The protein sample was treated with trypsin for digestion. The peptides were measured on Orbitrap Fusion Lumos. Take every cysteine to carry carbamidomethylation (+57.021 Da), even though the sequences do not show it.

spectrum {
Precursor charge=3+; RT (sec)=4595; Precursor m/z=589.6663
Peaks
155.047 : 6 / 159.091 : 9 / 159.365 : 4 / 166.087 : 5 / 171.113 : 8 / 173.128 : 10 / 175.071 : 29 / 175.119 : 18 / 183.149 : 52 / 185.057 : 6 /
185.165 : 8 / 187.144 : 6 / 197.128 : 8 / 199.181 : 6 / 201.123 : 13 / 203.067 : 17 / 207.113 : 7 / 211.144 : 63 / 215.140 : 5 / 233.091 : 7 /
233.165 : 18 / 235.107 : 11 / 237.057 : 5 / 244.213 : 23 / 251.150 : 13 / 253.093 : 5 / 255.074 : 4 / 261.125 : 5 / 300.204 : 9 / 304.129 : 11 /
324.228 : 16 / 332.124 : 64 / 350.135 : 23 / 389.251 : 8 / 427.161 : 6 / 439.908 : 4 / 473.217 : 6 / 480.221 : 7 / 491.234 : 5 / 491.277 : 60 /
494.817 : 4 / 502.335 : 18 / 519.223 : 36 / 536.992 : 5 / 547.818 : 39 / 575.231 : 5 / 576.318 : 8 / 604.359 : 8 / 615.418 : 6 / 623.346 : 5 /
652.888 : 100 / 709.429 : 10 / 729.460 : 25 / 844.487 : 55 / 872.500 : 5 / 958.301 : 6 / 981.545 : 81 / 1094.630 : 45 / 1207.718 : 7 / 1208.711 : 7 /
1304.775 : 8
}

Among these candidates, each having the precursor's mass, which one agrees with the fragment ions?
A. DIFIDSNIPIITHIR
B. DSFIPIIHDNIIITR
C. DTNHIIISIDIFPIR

Candidate B: DSFIPIIHDNIIITR. The b and y ions that match come to 1 for A, 17 for B and 1 for C.

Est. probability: 99%
Explained peaks:
| m/z | ion |
|---|---|
| 175.071 | a2 |
| 175.119 | y1 |
| 183.149 | internal IP-CO |
| 185.057 | b2-H2O |
| 187.144 | internal IT-CO |
| 197.128 | internal IT-H2O |
| 203.067 | b2 |
| 207.113 | internal SF-CO |
| 211.144 | internal IP |
| 215.140 | internal IT |
| 235.107 | internal SF |
| 251.150 | internal IH |
| 253.093 | internal HD |
| 324.228 | internal IPI |
| 332.124 | b3-H2O |
| 350.135 | b3 |
| 389.251 | y3 |
| 480.221 | internal IHDN |
| 491.277 | y8(2+) |
| 502.335 | y4 |
| 547.818 | y9(2+) |
| 576.318 | internal PIIHD |
| 604.359 | y10(2+) |
| 615.418 | y5 |
| 652.888 | y11(2+) |
| 709.429 | y12(2+) |
| 729.460 | y6 |
| 844.487 | y7 |
| 981.545 | y8 |
| 1094.630 | y9 |
| 1207.718 | y10 |
| 1208.711 | y10+i |
| 1304.775 | y11 |